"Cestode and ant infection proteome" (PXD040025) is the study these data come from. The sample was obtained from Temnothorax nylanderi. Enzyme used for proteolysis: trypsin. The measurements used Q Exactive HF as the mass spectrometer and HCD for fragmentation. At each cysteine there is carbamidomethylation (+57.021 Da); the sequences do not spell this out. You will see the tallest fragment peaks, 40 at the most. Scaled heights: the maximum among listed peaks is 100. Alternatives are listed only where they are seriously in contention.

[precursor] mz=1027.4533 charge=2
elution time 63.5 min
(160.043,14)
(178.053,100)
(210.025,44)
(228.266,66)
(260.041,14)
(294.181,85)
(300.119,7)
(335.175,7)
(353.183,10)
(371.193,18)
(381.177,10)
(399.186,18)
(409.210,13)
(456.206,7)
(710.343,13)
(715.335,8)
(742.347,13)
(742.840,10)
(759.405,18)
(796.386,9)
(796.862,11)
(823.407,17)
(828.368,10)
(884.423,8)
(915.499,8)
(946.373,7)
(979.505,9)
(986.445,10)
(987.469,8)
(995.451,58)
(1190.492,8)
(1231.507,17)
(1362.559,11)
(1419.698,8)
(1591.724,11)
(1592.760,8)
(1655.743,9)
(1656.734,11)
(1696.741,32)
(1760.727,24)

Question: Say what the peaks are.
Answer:
y_2	294.181
b_3	300.119
a_4	371.193
b_4-H2O	381.177
b_4	399.186
y_3	409.210
b_5	456.206
y_12-CH4SO^2+	710.343
y_12^2+	742.347
y_7-CH4SO	759.405
y_7	823.407
y_14^2+	828.368
b_9	946.373
y_8	979.505
prec-CH4SO^2+	995.451
b_11	1231.507
y_14-CH4SO	1591.724
y_14	1655.743
y_14 isotope	1656.734
b_16-CH4SO	1696.741
b_16	1760.727

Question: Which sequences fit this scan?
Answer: [-17.0265]-QSTVGDCNTERPGM[+15.9949]LDFK (high, 95%)

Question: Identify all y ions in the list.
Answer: y2, y3, y7, y8, y12 and y14.

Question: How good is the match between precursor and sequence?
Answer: Compared with the calculated m/z (1027.4513), the error amounts to +1.9 ppm.

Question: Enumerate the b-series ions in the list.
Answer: b3, b4, b5, b9, b11 and b16.

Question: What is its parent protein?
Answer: Acyl-CoA-binding protein isoform X1 (LOC112460101, A0A6J1QDH4, Temnothorax curvispinosus), residues 83 to 100 (shared; other genes: 1).